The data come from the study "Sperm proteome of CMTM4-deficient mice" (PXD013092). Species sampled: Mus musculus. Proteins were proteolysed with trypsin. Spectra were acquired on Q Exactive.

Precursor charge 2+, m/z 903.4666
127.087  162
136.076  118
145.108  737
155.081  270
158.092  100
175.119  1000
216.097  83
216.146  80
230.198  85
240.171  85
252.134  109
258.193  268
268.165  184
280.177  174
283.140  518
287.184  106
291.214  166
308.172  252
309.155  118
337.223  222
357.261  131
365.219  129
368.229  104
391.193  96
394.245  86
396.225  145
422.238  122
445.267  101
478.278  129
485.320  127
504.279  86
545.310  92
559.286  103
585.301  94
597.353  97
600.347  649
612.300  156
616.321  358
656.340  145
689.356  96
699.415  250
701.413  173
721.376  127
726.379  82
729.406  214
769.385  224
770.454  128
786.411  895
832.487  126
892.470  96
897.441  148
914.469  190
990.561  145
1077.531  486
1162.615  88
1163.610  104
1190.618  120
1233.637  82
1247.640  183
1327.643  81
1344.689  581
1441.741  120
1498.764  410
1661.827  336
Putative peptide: [iTRAQ4plex]-YGPPGIYQPGQITDR
Estimated probability: 99%
Monoisotopic mass: 1804.9230 Da
Mass error: -2.4 ppm
Taxon: Mus musculus
Neutral mass: 1804.919 Da
Residues the ladder does not order: G10-Q11, T13-D14
Annotation: 175.119 y1+, 786.411 y7+, 145.108 whole tag, 1344.689 y12+, 283.140 internal QPG, 1077.531 y9+, 1498.764 y14+, 616.321 b5+, 155.081 internal GP, 308.172 b1+, 769.385 y7-NH3+, 729.406 b6+, 914.469 y8+, 268.165 internal PGI, 1247.640 y11+, 280.177 a1+, 701.413 a6+, 127.087 internal GP-CO, 612.300 internal PGQITD, 897.441 y8-NH3+, 656.340 internal PPGIYQ, 396.225 internal PGQI, 365.219 internal PPGI, 721.376 y13++, 1190.618 y10+, 1441.741 y13+, 136.076 Imm-Y, 309.155 internal GPPG, 252.134 internal GPP, 559.286 internal PGIYQ, 158.092 y1-NH3+, 892.470 b7+, 391.193 y3+, 689.356 y6+, 504.279 y4+